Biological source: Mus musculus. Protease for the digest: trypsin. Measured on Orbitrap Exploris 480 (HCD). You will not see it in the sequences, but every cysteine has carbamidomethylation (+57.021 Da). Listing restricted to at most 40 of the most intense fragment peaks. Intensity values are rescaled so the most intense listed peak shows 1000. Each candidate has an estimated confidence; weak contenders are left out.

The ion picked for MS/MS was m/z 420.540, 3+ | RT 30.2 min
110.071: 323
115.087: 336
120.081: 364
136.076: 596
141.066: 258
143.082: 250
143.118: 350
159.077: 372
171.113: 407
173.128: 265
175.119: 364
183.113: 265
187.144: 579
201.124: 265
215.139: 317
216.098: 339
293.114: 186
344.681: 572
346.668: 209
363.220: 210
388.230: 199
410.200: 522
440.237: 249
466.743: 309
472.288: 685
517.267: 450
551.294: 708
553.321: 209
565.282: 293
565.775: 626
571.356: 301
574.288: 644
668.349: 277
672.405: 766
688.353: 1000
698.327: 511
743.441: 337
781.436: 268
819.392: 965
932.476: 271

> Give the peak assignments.
175.119: y1 +R
440.237: y4 +AGH
553.321: y5 +I
668.349: y6 +D
781.436: y7 +I
159.077: a2
110.071: H immonium
136.076: Y immonium

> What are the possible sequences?
GEYEIDIAGHR
Est. probability: 0.99
Close rivals: none found
Probable second peptide in the scan: INTLMHYNVR, 3+, precursor 420.89. Ions: y3 388.230, y4 551.294, y5 688.353, y6 819.392, y7 932.476